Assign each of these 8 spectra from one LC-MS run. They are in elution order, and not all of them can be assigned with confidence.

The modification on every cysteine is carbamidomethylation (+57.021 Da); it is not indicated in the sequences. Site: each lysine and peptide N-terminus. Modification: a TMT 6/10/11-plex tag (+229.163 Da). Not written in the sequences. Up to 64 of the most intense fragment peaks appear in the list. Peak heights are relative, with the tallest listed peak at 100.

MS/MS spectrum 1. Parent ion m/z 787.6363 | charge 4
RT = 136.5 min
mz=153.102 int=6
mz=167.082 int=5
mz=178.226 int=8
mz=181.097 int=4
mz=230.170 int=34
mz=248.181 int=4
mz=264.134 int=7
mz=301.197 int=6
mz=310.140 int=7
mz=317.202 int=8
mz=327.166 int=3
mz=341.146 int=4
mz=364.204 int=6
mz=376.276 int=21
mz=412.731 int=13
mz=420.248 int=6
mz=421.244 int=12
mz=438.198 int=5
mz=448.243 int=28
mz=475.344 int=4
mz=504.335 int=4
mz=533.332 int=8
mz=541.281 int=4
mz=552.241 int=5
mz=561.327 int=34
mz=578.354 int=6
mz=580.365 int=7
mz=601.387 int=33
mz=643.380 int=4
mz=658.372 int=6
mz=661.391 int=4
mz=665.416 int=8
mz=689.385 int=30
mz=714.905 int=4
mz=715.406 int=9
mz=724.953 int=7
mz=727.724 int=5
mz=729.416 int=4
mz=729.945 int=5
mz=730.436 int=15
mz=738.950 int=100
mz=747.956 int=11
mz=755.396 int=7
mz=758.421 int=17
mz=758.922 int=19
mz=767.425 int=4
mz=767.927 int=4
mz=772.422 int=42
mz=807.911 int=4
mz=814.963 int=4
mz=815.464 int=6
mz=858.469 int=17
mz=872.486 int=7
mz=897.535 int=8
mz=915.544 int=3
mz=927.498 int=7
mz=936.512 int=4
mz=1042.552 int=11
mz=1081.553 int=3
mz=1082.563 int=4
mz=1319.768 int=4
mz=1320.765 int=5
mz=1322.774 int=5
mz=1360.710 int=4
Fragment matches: 376.276 [y1], 504.335 [y2], 601.387 [y3], 301.197 [y3^2+], 858.469 [y5], 317.202 [b1], 448.243 [b2], 561.327 [b3], 689.385 [b4], 927.498 [y6-98], 714.905 [y9-98^2+], 758.421 [y10-98^2+], 814.963 [y11-98^2+], 772.422 [b5-98], 1081.553 [b8-98], 420.248 [a2], 533.332 [a3], 661.391 [a4], 310.140 [PPD internal], 341.146 [PDQ internal], 438.198 [PPDQ internal], 552.241 [PPDQN internal], 230.170 [cleaved tag], 758.922 [y10-98^2+ isotope], 815.464 [y11-98^2+ isotope], 1082.563 [b8-98 isotope]
Top hit: SMLQT[Phospho]PPDQNLSGSKS[Phospho]PCPQK (probable) or SMLQT[Phospho]PPDQNLSGS[Phospho]KSPCPQK (unlikely)
The peaks do not settle the modification site.
Species: Mus musculus

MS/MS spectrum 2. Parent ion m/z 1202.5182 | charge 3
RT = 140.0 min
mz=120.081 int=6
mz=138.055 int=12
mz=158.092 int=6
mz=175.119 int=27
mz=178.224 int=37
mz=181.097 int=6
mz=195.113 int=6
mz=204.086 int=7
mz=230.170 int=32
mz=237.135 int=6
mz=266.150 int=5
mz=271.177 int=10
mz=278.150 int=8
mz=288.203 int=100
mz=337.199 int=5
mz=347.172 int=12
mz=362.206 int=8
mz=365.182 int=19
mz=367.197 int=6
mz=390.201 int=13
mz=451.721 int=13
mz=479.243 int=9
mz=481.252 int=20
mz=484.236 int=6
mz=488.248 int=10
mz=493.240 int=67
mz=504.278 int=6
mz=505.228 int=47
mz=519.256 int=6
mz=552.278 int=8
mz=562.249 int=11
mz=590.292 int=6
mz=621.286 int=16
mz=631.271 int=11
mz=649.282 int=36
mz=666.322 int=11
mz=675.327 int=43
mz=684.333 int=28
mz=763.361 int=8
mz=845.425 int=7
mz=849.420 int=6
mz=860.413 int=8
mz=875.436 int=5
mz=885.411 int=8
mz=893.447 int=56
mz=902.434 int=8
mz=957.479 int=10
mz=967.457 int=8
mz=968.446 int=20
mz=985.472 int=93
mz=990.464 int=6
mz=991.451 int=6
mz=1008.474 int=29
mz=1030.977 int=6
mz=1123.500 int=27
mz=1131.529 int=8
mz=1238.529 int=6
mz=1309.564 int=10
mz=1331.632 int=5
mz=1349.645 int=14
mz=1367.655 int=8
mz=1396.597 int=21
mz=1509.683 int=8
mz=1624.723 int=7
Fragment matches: 175.119 [y1], 288.203 [y2], 504.278 [y4], 893.447 [y7], 1008.474 [y8], 1123.500 [y9], 1238.529 [y10], 1309.564 [y11], 1396.597 [y12], 1509.683 [y13], 390.201 [b1], 505.228 [b2], 562.249 [b3], 649.282 [b4], 902.434 [b6], 451.721 [b6^2+], 158.092 [y1-17], 271.177 [y2-17], 365.182 [y6-17^2+], 875.436 [y7-18], 990.464 [y8-18], 991.451 [y8-17], 631.271 [b4-18], 885.411 [b6-17], 985.472 [b7-98], 493.240 [b7-98^2+], 590.292 [b9-98^2+], 1367.655 [b11-98], 684.333 [b11-98^2+], 362.206 [a1], 621.286 [a4], 195.113 [PP internal], 266.150 [PPA internal], 367.197 [TPPA internal], 120.081 [imm(F)], 230.170 [cleaved tag]
Top hit: CDGSPRT[Phospho]PPSTPPAT[Phospho]ANLSADDDFQNTDLR (probable) or CDGSPRT[Phospho]PPST[Phospho]PPATANLSADDDFQNTDLR (unlikely)
The peaks do not settle the modification site.
Species: Mus musculus

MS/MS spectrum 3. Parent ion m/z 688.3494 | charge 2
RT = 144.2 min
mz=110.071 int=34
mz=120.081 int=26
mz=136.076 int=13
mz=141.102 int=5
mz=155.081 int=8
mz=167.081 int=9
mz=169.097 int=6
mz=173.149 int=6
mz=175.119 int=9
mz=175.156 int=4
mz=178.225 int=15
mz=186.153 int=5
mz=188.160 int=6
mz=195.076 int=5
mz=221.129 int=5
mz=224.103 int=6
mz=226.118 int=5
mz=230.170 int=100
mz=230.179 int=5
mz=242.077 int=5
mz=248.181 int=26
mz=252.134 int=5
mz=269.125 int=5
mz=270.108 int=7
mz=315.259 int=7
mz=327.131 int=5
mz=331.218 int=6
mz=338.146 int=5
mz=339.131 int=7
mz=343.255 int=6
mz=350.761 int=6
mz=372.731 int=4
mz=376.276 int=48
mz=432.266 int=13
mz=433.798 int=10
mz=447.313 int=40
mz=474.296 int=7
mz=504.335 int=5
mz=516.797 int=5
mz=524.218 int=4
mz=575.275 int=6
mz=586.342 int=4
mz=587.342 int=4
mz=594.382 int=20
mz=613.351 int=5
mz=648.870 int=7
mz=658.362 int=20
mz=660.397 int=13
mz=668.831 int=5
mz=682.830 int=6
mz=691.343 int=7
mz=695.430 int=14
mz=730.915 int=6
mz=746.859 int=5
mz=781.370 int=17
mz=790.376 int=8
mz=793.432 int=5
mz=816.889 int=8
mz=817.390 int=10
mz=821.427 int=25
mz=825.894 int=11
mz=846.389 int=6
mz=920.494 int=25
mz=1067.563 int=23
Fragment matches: nothing assigned
Top hit: unassigned

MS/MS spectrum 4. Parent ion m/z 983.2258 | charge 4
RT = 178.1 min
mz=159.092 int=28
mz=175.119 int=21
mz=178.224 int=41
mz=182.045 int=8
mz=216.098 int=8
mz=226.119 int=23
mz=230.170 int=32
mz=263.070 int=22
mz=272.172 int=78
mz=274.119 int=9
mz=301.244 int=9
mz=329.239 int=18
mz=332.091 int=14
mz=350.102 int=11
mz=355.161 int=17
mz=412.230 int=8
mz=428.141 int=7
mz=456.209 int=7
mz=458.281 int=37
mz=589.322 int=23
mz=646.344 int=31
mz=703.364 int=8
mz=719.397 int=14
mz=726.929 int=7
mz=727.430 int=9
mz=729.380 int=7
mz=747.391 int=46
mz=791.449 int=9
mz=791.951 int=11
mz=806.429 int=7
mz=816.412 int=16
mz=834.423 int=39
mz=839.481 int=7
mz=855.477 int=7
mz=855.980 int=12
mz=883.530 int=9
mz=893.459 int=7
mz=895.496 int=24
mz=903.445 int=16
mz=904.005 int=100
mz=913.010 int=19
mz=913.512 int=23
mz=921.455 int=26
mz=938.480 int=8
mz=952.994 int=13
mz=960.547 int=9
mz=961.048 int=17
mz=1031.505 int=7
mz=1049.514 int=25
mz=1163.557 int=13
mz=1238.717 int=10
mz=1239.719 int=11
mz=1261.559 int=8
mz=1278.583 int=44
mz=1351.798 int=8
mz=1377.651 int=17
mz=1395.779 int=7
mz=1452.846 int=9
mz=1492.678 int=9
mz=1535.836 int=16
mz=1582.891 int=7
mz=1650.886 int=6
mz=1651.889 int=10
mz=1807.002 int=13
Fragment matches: 175.119 [y1], 272.172 [y2], 952.994 [y14^2+], 329.239 [b1], 458.281 [b2], 589.322 [b3], 646.344 [b4], 747.391 [b5], 834.423 [b6], 921.455 [b7], 1049.514 [b8], 1163.557 [b9], 1278.583 [b10], 1377.651 [b11], 1492.678 [b12], 412.230 [y4-98], 883.530 [y6-98], 1238.717 [y9-98], 1351.798 [y10-98], 1452.846 [y11-98], 726.929 [y11-98^2+], 791.449 [y12-98^2+], 855.477 [y13-98^2+], 1807.002 [y14-98], 904.005 [y14-98^2+], 960.547 [y15-98^2+], 729.380 [b5-18], 816.412 [b6-18], 903.445 [b7-18], 1031.505 [b8-18], 1261.559 [b10-17], 301.244 [a1], 719.397 [a5], 806.429 [a6], 893.459 [a7], 216.098 [SQ internal], 226.119 [PQ internal], 263.070 [DM[Oxidation] internal], 274.119 [SW internal], 332.091 [DM[Oxidation]S-18 internal], 350.102 [DM[Oxidation]S internal], 355.161 [PQE internal], 456.209 [PQET internal], 159.092 [imm(W)], 230.170 [cleaved tag], 727.430 [y11-98^2+ isotope], 791.951 [y12-98^2+ isotope], 855.980 [y13-98^2+ isotope], 961.048 [y15-98^2+ isotope], 1239.719 [y9-98 isotope]
Top hit: VEMGTSSQNDVDM[Oxidation]SWIPQETLNQINKAS[Phospho]PR (confident)
Species: Mus musculus

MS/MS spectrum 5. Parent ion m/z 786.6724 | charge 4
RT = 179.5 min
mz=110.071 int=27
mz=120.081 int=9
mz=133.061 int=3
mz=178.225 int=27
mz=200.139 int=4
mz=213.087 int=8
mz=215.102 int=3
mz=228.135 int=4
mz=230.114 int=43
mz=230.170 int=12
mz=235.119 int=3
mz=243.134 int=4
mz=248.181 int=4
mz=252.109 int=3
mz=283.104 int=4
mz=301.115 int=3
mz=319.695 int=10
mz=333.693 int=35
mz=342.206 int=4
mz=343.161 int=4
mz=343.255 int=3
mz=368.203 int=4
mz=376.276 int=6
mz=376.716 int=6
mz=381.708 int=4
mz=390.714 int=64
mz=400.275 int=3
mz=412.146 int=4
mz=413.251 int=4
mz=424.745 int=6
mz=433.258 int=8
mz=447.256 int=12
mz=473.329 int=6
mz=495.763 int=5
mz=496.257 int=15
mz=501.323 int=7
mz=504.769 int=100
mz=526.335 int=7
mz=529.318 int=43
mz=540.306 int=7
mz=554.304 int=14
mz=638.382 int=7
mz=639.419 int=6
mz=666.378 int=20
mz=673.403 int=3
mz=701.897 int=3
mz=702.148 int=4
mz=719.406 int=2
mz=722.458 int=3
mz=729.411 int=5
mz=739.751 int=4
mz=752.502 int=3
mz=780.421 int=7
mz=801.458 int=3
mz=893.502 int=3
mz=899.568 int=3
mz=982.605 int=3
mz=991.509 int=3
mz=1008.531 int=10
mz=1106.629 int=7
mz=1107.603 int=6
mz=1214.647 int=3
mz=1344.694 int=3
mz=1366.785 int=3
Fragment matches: nothing assigned
Top hit: no reliable match

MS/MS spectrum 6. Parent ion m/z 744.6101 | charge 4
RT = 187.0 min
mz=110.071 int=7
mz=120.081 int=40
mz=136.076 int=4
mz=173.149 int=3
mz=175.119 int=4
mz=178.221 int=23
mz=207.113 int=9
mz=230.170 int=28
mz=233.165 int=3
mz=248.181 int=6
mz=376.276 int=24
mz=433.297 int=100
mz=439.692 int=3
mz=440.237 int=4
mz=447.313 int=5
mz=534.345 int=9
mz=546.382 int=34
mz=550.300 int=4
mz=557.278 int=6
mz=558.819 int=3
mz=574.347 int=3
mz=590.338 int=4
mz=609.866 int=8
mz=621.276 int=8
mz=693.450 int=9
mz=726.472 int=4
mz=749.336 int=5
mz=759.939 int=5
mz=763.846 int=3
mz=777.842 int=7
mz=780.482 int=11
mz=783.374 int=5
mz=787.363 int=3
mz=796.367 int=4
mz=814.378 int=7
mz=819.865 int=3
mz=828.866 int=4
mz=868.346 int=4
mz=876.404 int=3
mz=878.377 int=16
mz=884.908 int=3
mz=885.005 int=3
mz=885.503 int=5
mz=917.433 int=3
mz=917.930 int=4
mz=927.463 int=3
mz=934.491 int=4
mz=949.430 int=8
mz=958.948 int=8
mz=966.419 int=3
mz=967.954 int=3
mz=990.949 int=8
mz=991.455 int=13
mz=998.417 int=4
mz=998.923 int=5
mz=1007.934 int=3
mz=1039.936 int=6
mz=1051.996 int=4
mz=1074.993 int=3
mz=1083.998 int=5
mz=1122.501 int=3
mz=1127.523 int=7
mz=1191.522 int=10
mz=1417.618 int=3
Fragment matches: 376.276 [y1], 433.297 [y2], 546.382 [y3], 693.450 [y4], 780.482 [y5], 927.463 [y14^2+], 621.276 [b3], 749.336 [b4], 878.377 [b5], 991.455 [b6], 1122.501 [b7], 998.417 [b14^2+], 557.278 [b3-64], 814.378 [b5-64], 1191.522 [b8-98], 1417.618 [b10-98], 777.842 [b11-98^2+], 868.346 [b12-18^2+], 884.908 [b13-98^2+], 949.430 [b14-98^2+], 1039.936 [b15-18^2+], 110.071 [imm(H)], 120.081 [imm(F)], 230.170 [cleaved tag], 998.923 [b14^2+ isotope]
Top hit: M[Oxidation]EDQELMS[Phospho]PEHTLETVSFLGK (confident)
Species: Mus musculus

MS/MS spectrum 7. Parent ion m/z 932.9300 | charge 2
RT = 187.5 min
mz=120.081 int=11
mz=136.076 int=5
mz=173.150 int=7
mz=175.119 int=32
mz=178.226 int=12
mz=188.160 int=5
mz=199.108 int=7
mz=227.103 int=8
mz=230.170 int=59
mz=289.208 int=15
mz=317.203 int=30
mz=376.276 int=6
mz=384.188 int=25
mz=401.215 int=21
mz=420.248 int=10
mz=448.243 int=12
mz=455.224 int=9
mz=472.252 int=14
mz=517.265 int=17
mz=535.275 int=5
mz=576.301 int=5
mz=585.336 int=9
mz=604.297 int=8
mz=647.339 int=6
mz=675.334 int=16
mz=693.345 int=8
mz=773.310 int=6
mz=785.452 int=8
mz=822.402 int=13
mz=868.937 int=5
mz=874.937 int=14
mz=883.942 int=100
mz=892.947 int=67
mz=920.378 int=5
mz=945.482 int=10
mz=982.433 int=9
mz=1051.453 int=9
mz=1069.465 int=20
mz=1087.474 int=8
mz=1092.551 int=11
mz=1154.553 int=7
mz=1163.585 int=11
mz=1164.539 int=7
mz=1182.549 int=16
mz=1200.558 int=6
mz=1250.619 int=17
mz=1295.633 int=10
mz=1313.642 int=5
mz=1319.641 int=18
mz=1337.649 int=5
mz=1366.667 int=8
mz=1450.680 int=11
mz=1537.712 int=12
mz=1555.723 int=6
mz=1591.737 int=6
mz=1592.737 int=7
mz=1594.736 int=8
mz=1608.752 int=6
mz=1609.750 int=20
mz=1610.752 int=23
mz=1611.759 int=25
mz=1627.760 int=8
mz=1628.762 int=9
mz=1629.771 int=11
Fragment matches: 175.119 [y1], 401.215 [y3], 472.252 [y4], 585.336 [y5], 785.452 [y7], 945.482 [y8], 1092.551 [y9], 1163.585 [y10], 1250.619 [y11], 317.203 [b1], 448.243 [b2], 773.310 [b5], 920.378 [b6], 384.188 [y3-17], 455.224 [y4-17], 1319.641 [y12-98], 1450.680 [y13-98], 517.265 [b3-98], 604.297 [b4-98], 675.334 [b5-98], 822.402 [b6-98], 982.433 [b7-98], 1069.465 [b8-98], 1182.549 [b9-98], 1295.633 [b10-98], 1366.667 [b11-98], 289.208 [a1], 420.248 [a2], 883.942 [precursor-98^2+], 199.108 [PE-28 internal], 227.103 [PE internal], 120.081 [imm(F)], 230.170 [cleaved tag]
Top hit: SMS[Phospho]SAFCSLLAPER (likely) or SMSS[Phospho]AFCSLLAPER (unlikely)
The peaks do not settle the modification site.
Species: Mus musculus

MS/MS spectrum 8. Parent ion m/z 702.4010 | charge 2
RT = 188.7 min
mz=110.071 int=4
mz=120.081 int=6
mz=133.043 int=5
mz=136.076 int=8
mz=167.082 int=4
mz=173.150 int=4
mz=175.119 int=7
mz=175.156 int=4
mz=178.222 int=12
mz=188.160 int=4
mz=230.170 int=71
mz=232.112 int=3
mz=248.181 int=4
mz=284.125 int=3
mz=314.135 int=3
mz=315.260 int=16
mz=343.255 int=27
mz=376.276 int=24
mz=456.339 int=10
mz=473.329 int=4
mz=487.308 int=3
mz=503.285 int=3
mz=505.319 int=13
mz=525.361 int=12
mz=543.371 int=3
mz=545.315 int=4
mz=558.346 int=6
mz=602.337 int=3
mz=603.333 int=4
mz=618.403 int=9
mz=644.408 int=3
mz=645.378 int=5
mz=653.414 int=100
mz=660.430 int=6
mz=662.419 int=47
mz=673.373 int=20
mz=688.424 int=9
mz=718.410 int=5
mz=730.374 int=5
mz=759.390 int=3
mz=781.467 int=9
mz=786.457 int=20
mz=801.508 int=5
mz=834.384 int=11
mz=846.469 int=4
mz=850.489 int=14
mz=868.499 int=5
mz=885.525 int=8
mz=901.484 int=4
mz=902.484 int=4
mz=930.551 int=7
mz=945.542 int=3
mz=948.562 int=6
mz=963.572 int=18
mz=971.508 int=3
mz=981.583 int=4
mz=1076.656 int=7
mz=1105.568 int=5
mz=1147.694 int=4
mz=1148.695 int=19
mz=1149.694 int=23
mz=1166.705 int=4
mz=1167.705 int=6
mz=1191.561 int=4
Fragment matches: 376.276 [y1], 505.319 [y2], 618.403 [y3], 781.467 [y4], 343.255 [b1], 456.339 [b2], 487.308 [y2-18], 850.489 [y5-98], 963.572 [y6-98], 525.361 [b3-98], 688.424 [b4-98], 801.508 [b5-98], 930.551 [b6-98], 315.260 [a1], 653.414 [precursor-98^2+], 136.076 [imm(Y)], 230.170 [cleaved tag]
Top hit: LLS[Phospho]YLEK (unlikely) or LIS[Phospho]YLEK (unlikely) or ILS[Phospho]YLEK (unlikely)
These differ only by I and L, which have the same mass.

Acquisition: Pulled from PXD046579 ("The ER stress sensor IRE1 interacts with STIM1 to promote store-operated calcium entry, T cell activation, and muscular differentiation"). The sample material stems from Mus musculus. Recorded for this sample: strain: mouse embryonic fibroblasts; material: cells; medium: 25 mM glucose medium; extract: Fe-NTA phosphopeptide enrichment; mixed genotypes: IRE1 knockout and IRE1 knockout with IRE1-HA re-expression. Proteins were proteolysed with trypsin. The instrument in this experiment was Orbitrap Fusion Lumos; ions were fragmented by HCD.